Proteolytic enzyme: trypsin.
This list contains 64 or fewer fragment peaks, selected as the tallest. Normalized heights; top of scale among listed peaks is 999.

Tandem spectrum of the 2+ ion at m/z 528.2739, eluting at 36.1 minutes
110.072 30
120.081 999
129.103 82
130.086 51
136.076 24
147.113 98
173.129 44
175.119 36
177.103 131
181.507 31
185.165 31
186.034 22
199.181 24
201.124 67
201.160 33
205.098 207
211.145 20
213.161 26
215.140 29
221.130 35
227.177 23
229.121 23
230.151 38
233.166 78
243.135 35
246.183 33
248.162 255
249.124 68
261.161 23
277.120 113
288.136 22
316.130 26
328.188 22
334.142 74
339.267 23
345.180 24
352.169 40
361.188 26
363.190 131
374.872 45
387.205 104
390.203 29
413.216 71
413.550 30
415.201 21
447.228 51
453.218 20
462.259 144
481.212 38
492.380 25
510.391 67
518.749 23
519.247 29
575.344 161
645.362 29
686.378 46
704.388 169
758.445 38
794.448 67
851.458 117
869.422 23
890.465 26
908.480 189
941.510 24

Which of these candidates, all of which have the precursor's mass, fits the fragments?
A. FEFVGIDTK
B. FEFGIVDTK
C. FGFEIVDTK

Choose C, FGFEIVDTK. Matching the b and y ions to the spectrum gives 5 for A, 8 for B and 11 for C.

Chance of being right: 99%
Annotation:
120.08	imm(F)
248.16	y2
205.10	b2
908.48	y8
704.39	y6
575.34	y5
462.26	y4
177.10	a2
363.19	y3
851.46	y7
277.12	int FE
147.11	y1
129.10	y1-H2O
334.14	int GFE
249.12	int FE-CO
130.09	y1-NH3
447.23	int GFEI
686.38	y6-H2O
352.17	b3
481.21	b4
230.15	y2-H2O
243.14	int EI
185.17	int IV-CO
215.14	int EI-CO
390.20	int FEI
316.13	int GFE-H2O
890.47	y8-H2O
213.16	int IV
345.18	y3-H2O
328.19	int IVD
453.22	a4